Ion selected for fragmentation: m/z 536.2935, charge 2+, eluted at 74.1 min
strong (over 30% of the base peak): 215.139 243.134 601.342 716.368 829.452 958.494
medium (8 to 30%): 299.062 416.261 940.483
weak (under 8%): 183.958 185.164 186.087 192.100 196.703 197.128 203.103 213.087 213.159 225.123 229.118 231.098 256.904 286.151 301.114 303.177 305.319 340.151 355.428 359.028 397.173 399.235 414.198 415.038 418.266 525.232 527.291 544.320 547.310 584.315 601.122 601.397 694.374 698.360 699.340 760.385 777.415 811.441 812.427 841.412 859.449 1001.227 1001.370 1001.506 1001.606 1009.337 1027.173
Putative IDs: {"IEIDGQLQR": "99%"}
Calculated monoisotopic mass: 1070.5720 Da
Error: +0.4 ppm
Explained intensity: 83%
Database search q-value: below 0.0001
Protein's organism: Chlorobaculum tepidum
Order not shown by the fragments: Q8-R9
Annotation:
ion	m/z
internal-GQ	186.087
a2	215.139
b2-H2O	225.123
internal-ID	229.118
b2	243.134
y2-NH3	286.151
internal-DGQ	301.114
y2	303.177
y3-NH3	399.235
internal-IDGQ	414.198
y3	416.261
precursor-H2O^2+	527.291
y4	544.320
y5-NH3	584.315
y5	601.342
y6-H2O	698.360
y6-NH3	699.340
y6	716.368
y7-H2O	811.441
y7-NH3	812.427
y7	829.452
y8-H2O	940.483
y8	958.494

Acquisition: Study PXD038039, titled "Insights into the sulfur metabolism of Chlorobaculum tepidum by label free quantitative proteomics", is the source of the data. Material from Chlorobaculum tepidum TLS was analysed. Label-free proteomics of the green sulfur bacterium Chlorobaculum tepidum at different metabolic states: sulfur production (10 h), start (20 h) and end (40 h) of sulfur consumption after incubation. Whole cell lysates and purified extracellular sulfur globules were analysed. Sample details: material: whole cell lysate; time: 20 hours post incubation. Digest: trypsin. Precursor fragmentation: HCD.